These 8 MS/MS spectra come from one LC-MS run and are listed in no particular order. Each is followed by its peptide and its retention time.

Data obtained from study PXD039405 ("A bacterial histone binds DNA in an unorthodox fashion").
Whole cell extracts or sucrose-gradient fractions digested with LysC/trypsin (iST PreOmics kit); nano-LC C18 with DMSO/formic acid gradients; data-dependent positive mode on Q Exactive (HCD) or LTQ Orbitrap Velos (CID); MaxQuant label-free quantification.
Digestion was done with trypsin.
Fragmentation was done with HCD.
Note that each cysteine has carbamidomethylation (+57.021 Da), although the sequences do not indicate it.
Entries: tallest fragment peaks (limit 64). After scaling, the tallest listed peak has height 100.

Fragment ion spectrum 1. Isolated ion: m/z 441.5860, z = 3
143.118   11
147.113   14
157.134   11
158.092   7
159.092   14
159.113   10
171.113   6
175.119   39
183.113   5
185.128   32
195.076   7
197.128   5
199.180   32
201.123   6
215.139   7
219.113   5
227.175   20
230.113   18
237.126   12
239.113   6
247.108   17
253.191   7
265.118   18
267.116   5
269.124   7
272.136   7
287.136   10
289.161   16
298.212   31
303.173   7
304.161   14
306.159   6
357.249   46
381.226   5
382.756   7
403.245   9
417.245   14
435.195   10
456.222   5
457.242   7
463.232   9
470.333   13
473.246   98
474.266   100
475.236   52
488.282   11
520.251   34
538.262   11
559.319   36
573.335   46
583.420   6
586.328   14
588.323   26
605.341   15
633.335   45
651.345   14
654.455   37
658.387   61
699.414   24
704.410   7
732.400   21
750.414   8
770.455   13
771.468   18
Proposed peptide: EITHGLVVGIER (99%)
Identified fragments:
mz,ion
175.119,y1
304.161,y2
417.245,y3
474.266,y4
573.335,y5
538.262,b5
651.345,b6
750.414,b7
158.092,y1-NH3
287.136,y2-NH3
457.242,y4-NH3
463.232,b4-H2O
520.251,b5-H2O
633.335,b6-H2O
732.400,b7-H2O
215.139,a2
Recorded at 77.3 min

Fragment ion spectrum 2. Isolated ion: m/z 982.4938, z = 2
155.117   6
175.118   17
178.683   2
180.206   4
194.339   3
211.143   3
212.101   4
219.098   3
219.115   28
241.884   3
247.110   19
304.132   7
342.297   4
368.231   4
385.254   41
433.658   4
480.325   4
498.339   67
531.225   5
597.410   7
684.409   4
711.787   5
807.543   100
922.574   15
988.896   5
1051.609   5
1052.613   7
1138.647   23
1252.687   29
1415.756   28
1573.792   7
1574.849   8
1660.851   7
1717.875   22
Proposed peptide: M[+15.9949]VGSGTYNSEDPLVLPIR (99%)
Identified fragments:
mz,ion
175.118,y1
385.254,y3
498.339,y4
597.410,y5
807.543,y7
922.574,y8
1051.609,y9
1138.647,y10
1252.687,y11
1415.756,y12
1660.851,y15
1717.875,y16
247.110,b2
304.132,b3
368.231,y3-NH3
480.325,y4-H2O
531.225,b6-H2O
219.115,a2
211.143,internal PL
1052.613,y9 M+1
Recorded at 118.9 min

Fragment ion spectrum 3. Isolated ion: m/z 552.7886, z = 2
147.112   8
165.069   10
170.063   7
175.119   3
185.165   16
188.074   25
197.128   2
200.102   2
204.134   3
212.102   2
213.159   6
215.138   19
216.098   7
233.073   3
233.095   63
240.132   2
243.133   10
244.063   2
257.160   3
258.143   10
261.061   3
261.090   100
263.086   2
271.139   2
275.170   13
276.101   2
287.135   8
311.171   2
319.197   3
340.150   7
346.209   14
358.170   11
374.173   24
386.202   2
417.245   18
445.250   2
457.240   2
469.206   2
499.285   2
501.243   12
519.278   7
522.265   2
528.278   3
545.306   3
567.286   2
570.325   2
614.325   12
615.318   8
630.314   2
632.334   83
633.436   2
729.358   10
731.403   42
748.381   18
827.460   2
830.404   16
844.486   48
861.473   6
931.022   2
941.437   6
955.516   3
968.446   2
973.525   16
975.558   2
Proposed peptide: MELVSQAAQK (99%)
Identified fragments:
mz,ion
147.112,y1
275.170,y2
346.209,y3
417.245,y4
545.306,y5
632.334,y6
731.403,y7
844.486,y8
973.525,y9
261.090,b2
374.173,b3
830.404,b8
257.160,y2-H2O
258.143,y2-NH3
528.278,y5-NH3
614.325,y6-H2O
827.460,y8-NH3
955.516,y9-H2O
941.437,b9-NH3
233.095,a2
185.165,internal LV-CO
200.102,internal QA
213.159,internal LV
215.138,internal EL-CO
216.098,internal SQ
243.133,internal EL
271.139,internal QAA
287.135,internal SQA
358.170,internal SQAA
386.202,internal VSQA
Recorded at 57.9 min

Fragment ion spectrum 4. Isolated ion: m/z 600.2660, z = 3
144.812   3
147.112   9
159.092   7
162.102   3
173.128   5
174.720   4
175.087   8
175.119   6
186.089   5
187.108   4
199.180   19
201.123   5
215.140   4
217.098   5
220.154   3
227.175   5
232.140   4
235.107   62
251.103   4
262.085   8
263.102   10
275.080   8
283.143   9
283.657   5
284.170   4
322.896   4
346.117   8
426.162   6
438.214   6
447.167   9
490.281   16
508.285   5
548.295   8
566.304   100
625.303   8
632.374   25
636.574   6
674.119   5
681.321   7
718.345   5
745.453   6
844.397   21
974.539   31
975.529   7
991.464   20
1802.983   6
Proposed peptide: DFTCNAVFYDPGQHK (99%)
Identified fragments:
mz,ion
147.112,y1
284.170,y2
566.304,y5
283.657,y5 2+
681.321,y6
844.397,y7
991.464,y8
263.102,b2
235.107,a2
186.089,internal NA
262.085,internal TC
275.080,internal CN
346.117,internal CNA
426.162,internal FYD
447.167,internal TCNA
Recorded at 95.9 min

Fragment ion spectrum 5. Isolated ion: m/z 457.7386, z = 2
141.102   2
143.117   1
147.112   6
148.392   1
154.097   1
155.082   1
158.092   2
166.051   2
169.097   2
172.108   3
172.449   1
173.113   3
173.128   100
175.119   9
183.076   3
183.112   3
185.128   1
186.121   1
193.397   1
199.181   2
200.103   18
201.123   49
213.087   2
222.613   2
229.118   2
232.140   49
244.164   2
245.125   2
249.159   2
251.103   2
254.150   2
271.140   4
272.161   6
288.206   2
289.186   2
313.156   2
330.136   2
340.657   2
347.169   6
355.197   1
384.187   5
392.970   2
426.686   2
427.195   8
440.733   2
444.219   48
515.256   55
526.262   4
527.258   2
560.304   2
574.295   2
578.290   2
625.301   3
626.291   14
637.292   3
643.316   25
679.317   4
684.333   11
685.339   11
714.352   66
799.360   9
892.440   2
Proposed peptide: SLAQAPDGR (99%)
Identified fragments:
mz,ion
175.119,y1
232.140,y2
347.169,y3
444.219,y4
222.613,y4 2+
515.256,y5
643.316,y6
714.352,y7
201.123,b2
272.161,b3
158.092,y1-NH3
427.195,y4-NH3
625.301,y6-H2O
626.291,y6-NH3
313.156,y6-H2O 2+
183.112,b2-H2O
254.150,b3-H2O
173.128,a2
244.164,a3
141.102,internal AP-CO
169.097,internal AP
172.108,internal AQ-CO
185.128,internal LA
200.103,internal AQ
213.087,internal PD
271.140,internal AQA
Recorded at 42.6 min

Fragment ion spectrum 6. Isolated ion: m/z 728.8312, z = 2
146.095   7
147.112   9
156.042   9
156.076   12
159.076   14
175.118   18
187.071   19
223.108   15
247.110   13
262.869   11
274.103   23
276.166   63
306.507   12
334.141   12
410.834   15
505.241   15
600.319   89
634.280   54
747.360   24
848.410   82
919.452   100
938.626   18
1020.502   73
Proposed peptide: GESYTATIENDTR (99%)
Identified fragments:
mz,ion
175.118,y1
276.166,y2
505.241,y4
634.280,y5
747.360,y6
848.410,y7
919.452,y8
1020.502,y9
187.071,b2
274.103,b3
159.076,a2
Recorded at 68.7 min

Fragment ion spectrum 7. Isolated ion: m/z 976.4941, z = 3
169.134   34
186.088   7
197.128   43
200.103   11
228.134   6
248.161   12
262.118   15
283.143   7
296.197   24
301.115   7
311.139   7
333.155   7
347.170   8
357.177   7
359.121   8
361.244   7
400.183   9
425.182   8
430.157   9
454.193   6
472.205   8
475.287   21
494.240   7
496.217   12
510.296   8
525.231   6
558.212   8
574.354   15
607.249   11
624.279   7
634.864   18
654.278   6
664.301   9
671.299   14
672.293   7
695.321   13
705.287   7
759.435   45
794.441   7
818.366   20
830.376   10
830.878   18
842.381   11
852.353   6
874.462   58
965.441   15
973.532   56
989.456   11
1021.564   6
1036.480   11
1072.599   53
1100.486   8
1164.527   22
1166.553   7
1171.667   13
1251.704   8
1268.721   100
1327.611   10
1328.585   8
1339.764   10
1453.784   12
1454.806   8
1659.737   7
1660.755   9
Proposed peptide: IGGEDAQFFAQYFNAPVVVDGQVNLTK (99%)
Identified fragments:
mz,ion
248.161,y2
361.244,y3
475.287,y4
574.354,y5
759.435,y7
874.462,y8
973.532,y9
1072.599,y10
1171.667,y11
1268.721,y12
634.864,y12 2+
1339.764,y13
228.134,b3
357.177,b4
472.205,b5
671.299,b7
818.366,b8
965.441,b9
1036.480,b10
1164.527,b11
1659.737,b15
1251.704,y12-NH3
454.193,b5-H2O
525.231,b6-H2O
654.278,b7-NH3
169.134,internal PV-CO
186.088,internal NA
197.128,internal PV
200.103,internal AQ
262.118,internal FN
283.143,internal YF-CO
296.197,internal PVV
301.115,internal DGQ
311.139,internal YF
333.155,internal FNA
347.170,internal AQF
359.121,internal GGED
400.183,internal VDGQ
425.182,internal YFN
494.240,internal AQFF
496.217,internal YFNA
510.296,internal PVVVD
1660.755,b15 M+1
Recorded at 136.2 min

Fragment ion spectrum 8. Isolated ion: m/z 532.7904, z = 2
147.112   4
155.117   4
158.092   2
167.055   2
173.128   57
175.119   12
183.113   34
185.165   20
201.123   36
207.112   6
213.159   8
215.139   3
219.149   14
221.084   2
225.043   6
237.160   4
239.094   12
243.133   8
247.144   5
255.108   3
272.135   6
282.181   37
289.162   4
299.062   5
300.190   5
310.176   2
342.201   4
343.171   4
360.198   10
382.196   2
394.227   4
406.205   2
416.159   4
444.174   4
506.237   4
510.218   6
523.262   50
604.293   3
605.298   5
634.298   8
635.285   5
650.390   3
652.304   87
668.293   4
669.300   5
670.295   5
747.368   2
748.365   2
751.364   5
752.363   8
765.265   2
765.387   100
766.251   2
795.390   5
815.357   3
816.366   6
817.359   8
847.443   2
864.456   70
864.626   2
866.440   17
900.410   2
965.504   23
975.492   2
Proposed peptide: VTVIEYANR (99%)
Identified fragments:
mz,ion
175.119,y1
289.162,y2
360.198,y3
523.262,y4
652.304,y5
765.387,y6
864.456,y7
965.504,y8
201.123,b2
300.190,b3
158.092,y1-NH3
272.135,y2-NH3
343.171,y3-NH3
506.237,y4-NH3
634.298,y5-H2O
748.365,y6-NH3
183.113,b2-H2O
282.181,b3-H2O
173.128,a2
185.165,internal VI-CO
213.159,internal VI
215.139,internal IE-CO
243.133,internal IE
342.201,internal VIE
Recorded at 68.8 min